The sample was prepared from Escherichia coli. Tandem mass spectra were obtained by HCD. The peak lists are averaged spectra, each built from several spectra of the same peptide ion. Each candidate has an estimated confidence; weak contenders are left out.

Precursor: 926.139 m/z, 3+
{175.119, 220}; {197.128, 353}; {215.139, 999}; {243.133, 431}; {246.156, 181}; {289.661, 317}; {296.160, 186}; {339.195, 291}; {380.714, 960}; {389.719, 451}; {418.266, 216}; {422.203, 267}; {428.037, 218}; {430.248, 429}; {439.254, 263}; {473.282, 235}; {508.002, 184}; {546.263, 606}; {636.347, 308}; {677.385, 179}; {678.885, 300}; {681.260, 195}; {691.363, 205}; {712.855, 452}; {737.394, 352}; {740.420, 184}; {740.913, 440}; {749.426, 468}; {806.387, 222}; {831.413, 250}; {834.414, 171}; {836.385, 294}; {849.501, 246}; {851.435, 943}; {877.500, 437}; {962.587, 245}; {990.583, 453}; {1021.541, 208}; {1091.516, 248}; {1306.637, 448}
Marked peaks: 175.119 y1; 215.139 a2; 243.133 b2; 296.160 b3-18; 473.282 y4; 636.347 y5; 737.394 y6; 834.414 y7-17; 851.435 y7; 1021.541 y9; 1306.637 y12-98
Proposed sequence: ELAPKLGHNVTVISES[+79.9663]GINTYAQVR (prob. 65%) or ELAPKLGHNVTVIS[+79.9663]ESGINTYAQVR (prob. 20%) or ELAPKLGHNVT[+79.9663]VISESGINTYAQVR (prob. 5%)
From protein: Tryptophan biosynthesis protein TrpCF (trpC, P00909)
Location: 201-225